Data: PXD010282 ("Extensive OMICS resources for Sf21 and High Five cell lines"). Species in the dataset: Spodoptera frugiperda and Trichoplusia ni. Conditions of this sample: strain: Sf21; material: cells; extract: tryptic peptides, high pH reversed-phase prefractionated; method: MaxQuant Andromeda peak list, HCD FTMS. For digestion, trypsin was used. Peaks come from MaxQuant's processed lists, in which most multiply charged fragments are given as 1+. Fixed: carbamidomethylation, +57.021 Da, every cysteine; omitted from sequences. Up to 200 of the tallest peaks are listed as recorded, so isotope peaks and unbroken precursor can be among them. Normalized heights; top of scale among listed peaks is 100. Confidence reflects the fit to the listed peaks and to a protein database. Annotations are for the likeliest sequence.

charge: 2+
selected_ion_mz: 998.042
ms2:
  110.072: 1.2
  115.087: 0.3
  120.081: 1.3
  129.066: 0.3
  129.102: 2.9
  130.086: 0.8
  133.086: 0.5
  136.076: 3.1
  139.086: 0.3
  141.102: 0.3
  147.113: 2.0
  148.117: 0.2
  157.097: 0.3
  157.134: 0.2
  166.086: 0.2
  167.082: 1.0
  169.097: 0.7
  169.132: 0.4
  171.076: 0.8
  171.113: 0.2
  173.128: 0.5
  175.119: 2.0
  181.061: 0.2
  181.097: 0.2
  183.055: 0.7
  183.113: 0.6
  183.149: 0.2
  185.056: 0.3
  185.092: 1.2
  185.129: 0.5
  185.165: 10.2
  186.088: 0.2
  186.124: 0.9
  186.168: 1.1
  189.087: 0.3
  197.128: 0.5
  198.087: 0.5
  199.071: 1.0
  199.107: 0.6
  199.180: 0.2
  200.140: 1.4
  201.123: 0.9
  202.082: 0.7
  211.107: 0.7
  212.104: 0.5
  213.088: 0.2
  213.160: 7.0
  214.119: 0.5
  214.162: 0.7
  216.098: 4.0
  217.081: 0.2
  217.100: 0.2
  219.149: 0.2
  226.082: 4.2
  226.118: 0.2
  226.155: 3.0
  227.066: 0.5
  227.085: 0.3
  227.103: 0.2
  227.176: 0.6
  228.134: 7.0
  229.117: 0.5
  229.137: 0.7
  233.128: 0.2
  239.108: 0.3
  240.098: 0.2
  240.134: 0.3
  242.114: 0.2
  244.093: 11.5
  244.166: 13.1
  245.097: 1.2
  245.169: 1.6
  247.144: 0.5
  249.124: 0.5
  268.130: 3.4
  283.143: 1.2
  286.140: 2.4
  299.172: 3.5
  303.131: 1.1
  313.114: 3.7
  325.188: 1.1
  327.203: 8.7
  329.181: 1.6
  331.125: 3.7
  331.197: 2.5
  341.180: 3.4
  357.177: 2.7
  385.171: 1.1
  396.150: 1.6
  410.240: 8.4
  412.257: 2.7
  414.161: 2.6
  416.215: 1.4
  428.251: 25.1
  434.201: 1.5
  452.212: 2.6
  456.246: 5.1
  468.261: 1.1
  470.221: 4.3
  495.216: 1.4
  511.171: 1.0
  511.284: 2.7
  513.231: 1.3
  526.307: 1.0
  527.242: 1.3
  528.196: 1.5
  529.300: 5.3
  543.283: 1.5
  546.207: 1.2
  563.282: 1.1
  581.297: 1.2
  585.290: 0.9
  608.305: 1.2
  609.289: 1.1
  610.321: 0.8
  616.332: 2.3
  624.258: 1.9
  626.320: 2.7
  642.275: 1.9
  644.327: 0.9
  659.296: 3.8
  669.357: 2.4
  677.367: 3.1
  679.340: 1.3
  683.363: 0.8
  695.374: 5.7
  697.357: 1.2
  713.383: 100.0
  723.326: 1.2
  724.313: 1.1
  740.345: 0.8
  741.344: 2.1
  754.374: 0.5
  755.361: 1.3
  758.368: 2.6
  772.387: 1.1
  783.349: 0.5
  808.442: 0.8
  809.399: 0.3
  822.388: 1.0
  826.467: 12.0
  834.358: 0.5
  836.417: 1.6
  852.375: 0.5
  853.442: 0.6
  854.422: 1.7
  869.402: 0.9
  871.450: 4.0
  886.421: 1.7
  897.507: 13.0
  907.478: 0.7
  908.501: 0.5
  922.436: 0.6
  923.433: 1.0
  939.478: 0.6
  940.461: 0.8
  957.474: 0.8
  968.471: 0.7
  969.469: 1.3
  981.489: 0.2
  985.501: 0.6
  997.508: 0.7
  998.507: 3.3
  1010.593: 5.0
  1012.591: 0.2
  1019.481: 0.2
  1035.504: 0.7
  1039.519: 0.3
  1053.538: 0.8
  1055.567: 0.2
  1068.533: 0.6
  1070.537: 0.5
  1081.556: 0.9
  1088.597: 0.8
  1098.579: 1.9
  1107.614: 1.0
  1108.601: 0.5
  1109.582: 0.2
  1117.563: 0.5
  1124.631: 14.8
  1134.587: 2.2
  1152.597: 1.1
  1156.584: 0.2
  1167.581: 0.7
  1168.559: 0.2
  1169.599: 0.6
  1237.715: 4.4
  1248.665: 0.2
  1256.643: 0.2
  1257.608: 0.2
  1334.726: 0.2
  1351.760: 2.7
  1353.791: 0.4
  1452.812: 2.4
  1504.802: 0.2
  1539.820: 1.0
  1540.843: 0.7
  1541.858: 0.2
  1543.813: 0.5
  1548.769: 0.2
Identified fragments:
m/z 147.113: y1 +K
m/z 244.166: y2 +P
m/z 331.197: y3 +S
m/z 428.251: y4 +P
m/z 529.300: y5 +T
m/z 616.332: y6 +S
m/z 713.383: y7 +P
m/z 826.467: y8 +I
m/z 897.507: y9 +A
m/z 1010.593: y10 +L
m/z 1124.631: y11 +N
m/z 1237.715: y12 +I
m/z 1351.760: y13 +N
m/z 1452.812: y14 +T
m/z 213.160: b2 +VI
m/z 327.203: b3 +N
m/z 456.246: b4 +E
m/z 543.283: b5 +S
m/z 644.327: b6 +T
m/z 758.368: b7 +N
m/z 871.450: b8 +I
m/z 985.501: b9 +N
m/z 1098.579: b10 +L
m/z 129.102: y1-H2O
m/z 130.086: y1-NH3
m/z 226.155: y2-H2O
m/z 410.240: y4-H2O
m/z 511.284: y5-H2O
m/z 695.374: y7-H2O
m/z 1107.614: y11-NH3
m/z 1334.726: y13-NH3
m/z 626.320: b6-H2O
m/z 741.344: b7-NH3
m/z 853.442: b8-H2O
m/z 854.422: b8-NH3
m/z 968.471: b9-NH3
m/z 1081.556: b10-NH3
m/z 1152.597: b11-NH3
m/z 185.165: a2
m/z 157.097: int. PS-CO
m/z 157.134: int. LA-CO
m/z 167.082: int. PS-H2O
m/z 171.076: int. ST-H2O
m/z 171.113: int. TP-CO
m/z 181.097: int. TP-H2O
m/z 185.092: int. PS
m/z 185.129: int. LA
m/z 189.087: int. ST
m/z 198.087: int. TN-H2O
m/z 199.071: int. ES-H2O
m/z 199.107: int. TP
m/z 200.140: int. IN-CO
m/z 216.098: int. TN
m/z 217.081: int. ES
m/z 226.082: int. NE-H2O
m/z 228.134: int. IN
m/z 244.093: int. NE
m/z 268.130: int. PST-H2O
m/z 286.140: int. PST
m/z 299.172: int. NLA
m/z 303.131: int. STN
m/z 313.114: int. NES-H2O
m/z 329.181: int. TNI
m/z 331.125: int. NES
m/z 357.177: int. INE
m/z 412.257: int. INLA
m/z 416.215: int. STNI
m/z 470.221: int. PSTPS
m/z 148.117: y1 M+1
m/z 186.168: a2 M+1
m/z 214.162: b2 M+1
m/z 217.100: int. TN M+1
m/z 229.137: int. IN M+1
m/z 245.097: int. NE M+1
m/z 245.169: y2 M+1
Likeliest peptide: VINESTNINLAIPSTPSPK (0.99)
Modifications: none
Chemical formula: C87H147N23O30
Cleavages seen: 17 of 18
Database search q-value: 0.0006
Residues whose order the peaks leave open: V1-I2